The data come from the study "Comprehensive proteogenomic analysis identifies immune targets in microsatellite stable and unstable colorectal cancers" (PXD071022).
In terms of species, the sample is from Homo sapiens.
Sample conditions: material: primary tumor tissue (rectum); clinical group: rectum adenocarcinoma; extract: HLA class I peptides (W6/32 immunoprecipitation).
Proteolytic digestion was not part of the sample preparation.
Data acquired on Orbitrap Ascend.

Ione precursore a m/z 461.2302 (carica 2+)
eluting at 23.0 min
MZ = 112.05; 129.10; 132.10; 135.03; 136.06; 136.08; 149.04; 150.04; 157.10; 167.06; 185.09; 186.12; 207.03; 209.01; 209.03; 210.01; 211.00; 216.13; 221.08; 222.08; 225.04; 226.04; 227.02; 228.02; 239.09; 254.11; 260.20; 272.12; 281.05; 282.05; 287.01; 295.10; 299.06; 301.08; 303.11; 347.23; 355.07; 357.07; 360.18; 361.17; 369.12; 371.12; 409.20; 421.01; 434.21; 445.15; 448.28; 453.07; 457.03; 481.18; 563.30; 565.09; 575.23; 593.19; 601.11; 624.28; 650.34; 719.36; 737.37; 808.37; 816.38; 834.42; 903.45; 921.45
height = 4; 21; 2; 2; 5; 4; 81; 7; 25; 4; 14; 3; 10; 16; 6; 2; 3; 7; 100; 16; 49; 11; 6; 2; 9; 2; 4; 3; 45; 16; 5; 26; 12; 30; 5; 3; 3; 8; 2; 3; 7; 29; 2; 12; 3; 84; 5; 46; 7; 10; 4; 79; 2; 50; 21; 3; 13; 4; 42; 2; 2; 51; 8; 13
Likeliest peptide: SPSSDTSKL
Confidence: secure
PTMs: none | Chemical formula: C37H64N10O17 | Mass error: +0.8 ppm | Bond coverage: 8 of 8 | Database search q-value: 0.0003 | Protein match: Polypeptide N-acetylgalactosaminyltransferase 5 (GALNT5, Q7Z7M9) | Location: 202-210 | Protein's organism: Homo sapiens | Neutral mass: 920.446 Da | Order taken from the database: none
Matched peaks:
* 132.10 = y1 +L
* 260.20 = y2 +K
* 347.23 = y3 +S
* 448.28 = y4 +T
* 563.30 = y5 +D
* 650.34 = y6 +S
* 737.37 = y7 +S
* 834.42 = y8 +P
* 185.09 = b2 +SP
* 272.12 = b3 +S
* 575.23 = b6 +SDT
* 719.36 = y7-H2O
* 360.18 = y7-H2O++
* 409.20 = y8-NH3++
* 254.11 = b3-H2O
* 157.10 = a2
* 921.45 = prec